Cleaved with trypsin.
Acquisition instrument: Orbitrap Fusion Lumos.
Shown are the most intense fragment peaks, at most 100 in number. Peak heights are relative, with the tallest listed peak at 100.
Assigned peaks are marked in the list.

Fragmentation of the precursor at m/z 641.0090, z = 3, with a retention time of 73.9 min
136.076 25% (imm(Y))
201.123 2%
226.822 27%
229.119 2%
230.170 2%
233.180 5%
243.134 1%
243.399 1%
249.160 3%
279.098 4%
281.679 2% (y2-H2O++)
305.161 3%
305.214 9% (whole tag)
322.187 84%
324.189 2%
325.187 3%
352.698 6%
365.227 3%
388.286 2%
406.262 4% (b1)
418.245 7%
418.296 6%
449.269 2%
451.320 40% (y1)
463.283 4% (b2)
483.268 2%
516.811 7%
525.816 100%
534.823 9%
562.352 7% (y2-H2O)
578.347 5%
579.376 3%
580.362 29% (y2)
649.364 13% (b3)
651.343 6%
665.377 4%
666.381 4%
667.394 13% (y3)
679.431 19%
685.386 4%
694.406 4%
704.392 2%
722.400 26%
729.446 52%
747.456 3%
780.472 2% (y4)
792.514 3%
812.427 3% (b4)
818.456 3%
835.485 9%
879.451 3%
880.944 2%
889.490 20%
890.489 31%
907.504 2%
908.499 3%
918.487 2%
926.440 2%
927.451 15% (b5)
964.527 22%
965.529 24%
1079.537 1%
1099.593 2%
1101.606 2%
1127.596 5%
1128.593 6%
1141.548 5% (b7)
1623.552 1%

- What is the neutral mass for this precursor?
  By the relation M = (m/z − 1.00728) × 3, M is 1920.005 Da.

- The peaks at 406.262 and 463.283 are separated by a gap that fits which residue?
  Between the peaks lies a gap of 57.021, matching glycine (G), for which the residue mass is 57.021.

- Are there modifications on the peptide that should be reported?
  Yes, the peptide has a TMTpro tag on the N-terminus and a TMTpro tag on K11.

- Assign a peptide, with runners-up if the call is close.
  (tmtpro)-TGWYDVDLSEK(tmtpro)
Probability correct: 0.99
Also possible: nothing close

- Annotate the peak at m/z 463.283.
  m/z 463.283 corresponds to b2, i.e. the first 2 residues (TG), charge 1+.

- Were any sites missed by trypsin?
  The peptide contains none.